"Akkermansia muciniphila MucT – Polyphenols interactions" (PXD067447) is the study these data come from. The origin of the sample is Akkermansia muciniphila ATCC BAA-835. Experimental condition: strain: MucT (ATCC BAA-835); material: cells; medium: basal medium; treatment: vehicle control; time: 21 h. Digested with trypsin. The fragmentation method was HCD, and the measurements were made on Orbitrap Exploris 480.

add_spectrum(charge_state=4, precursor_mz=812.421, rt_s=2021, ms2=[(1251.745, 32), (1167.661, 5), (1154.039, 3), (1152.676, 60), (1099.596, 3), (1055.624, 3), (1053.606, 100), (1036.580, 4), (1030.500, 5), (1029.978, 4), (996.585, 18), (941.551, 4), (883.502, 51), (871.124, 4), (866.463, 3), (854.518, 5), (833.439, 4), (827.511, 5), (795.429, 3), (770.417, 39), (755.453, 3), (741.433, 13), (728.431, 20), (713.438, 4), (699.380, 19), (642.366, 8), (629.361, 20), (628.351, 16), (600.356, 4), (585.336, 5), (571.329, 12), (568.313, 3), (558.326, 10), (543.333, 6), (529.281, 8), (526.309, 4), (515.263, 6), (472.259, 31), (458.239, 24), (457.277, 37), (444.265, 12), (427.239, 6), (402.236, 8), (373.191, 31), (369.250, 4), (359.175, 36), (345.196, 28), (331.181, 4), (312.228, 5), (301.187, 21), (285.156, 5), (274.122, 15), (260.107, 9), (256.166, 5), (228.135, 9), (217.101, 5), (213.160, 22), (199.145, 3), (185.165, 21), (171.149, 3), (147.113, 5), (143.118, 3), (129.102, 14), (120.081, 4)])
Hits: {"LVVQGITGSAGAFHAKNCMDFGTNVVAGVTPGK": "90%"}
Elemental formula: C142H228N40O43S2
Bonds covered: 9 of 32
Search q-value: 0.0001
Protein match: Succinate--CoA ligase [ADP-forming] subunit alpha (sucD, B2UMH4)
Organism: Akkermansia muciniphila
Measured neutral mass: 3245.655 Da
Order taken from the database: L1-V2, Q4-T23, N24-V25, G28-V29, P31-G32
Annotation: y1 at 147.113; y3 at 301.187; y4 at 402.236; y6 at 558.326; y7 at 629.361; y8 at 728.431; y10 at 941.551; b2 at 213.160; b3 at 312.228; y1-H2O at 129.102; b12-H2O at 1036.580; a2 at 185.165; Imm-F at 120.081
Likely co-fragmented peptide: ICGVVVGIIANQPNVK/2 at m/z 812.47, with b2 at 217.101; b3 at 274.122; b4 at 373.191; y4 at 457.277; b5 at 472.259; b6 at 571.329; y5 at 585.336; b7 at 628.351; y6 at 699.380; b8 at 741.433; y7 at 770.417; b9 at 854.518; y8 at 883.502; y9 at 996.585; y10 at 1053.606; y11 at 1152.676; b12 at 1167.661; y12 at 1251.745